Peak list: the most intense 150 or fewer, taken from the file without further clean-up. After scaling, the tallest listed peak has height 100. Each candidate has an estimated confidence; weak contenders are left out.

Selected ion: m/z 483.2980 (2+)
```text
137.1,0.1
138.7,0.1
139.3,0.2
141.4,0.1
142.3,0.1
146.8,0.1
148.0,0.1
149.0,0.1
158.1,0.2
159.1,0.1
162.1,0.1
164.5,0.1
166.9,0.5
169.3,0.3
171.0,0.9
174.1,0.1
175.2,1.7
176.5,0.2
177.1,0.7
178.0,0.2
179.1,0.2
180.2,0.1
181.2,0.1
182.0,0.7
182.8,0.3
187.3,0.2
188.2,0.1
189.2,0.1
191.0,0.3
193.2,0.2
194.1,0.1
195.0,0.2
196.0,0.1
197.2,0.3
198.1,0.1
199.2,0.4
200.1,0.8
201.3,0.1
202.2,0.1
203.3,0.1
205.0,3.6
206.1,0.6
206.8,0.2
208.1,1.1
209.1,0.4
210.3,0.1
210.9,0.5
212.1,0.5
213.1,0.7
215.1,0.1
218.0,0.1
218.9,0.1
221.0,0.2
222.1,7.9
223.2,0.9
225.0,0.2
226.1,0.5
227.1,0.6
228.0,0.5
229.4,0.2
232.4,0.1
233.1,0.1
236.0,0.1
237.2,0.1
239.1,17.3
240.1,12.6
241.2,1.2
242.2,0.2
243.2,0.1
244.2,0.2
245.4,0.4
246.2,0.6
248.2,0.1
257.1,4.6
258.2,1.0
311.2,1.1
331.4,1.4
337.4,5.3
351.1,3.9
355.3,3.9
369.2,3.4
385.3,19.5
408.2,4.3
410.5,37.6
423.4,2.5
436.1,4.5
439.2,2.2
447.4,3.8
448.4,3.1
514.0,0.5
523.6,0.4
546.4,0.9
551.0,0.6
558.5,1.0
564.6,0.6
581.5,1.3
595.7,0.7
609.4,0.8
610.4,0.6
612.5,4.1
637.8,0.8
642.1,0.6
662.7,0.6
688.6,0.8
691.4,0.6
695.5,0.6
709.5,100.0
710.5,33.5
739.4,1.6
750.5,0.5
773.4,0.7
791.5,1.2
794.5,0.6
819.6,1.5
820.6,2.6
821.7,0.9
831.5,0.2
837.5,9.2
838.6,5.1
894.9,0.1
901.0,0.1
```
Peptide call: KQPQVPIR (0.99)
Chemical formula: C43H76N14O11
Monoisotopic mass: 964.5818 Da
Error: -0.4 ppm
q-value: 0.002
Order taken from the database: Q4-V5, P6-R8
Assigned peaks:
239.1  b2-H2O
257.1  b2
355.3  y6²⁺
385.3  y3
612.5  y5
709.5  y6
710.5  y6 M+1
820.6  y7-NH3
821.7  y7-NH3 M+1
837.5  y7
838.6  y7 M+1

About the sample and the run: Sample species: Bacillus subtilis subsp. subtilis str. 168. Sample conditions: strain: 168; material: cells; medium: LB; extract: anti-FLAG affinity pull-down, in-gel tryptic digest. Digestion protease: trypsin. Measured on Q Exactive Plus. Low-resolution MS/MS; allow 0.5 m/z on fragment masses.